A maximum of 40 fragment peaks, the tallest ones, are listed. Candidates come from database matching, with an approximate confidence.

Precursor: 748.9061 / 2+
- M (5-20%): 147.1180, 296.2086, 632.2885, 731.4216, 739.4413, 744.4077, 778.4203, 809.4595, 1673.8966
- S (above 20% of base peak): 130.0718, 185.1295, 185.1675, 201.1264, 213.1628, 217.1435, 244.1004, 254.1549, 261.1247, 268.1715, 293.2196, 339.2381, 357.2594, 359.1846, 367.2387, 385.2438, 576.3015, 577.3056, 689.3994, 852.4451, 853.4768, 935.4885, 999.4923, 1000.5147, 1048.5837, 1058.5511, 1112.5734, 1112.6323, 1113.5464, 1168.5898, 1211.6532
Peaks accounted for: 852.4451 -> y7, 1048.5837 -> y9-CH4SO, 1211.6532 -> y10, 268.1715 -> b3-H2O, 999.4923 -> y8, 385.2438 -> b4, 935.4885 -> y8-CH4SO, 1112.5734 -> y9, 689.3994 -> y6, 576.3015 -> y5, 185.1295 -> b2, 367.2387 -> b4-H2O, 147.1180 -> y1
Proposed peptide: IATVLM[+15.9949]YLSNVEK
Assignment confidence: firm, 99%
Elemental formula: C67H113N15O21S
Monoisotopic mass: 1495.7956 Da
Precursor mass error: +1.4 ppm
Share of listed intensity explained: 45%
Bond coverage: 8 of 12
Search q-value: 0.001
Observed mass: 1495.798 Da
Stretches of unproven order: I1-A2, S9-E12

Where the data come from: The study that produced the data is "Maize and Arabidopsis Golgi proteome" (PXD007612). Species in the dataset: Arabidopsis thaliana and Zea mays. Protease for the digest: trypsin. Acquired on TripleTOF 5600.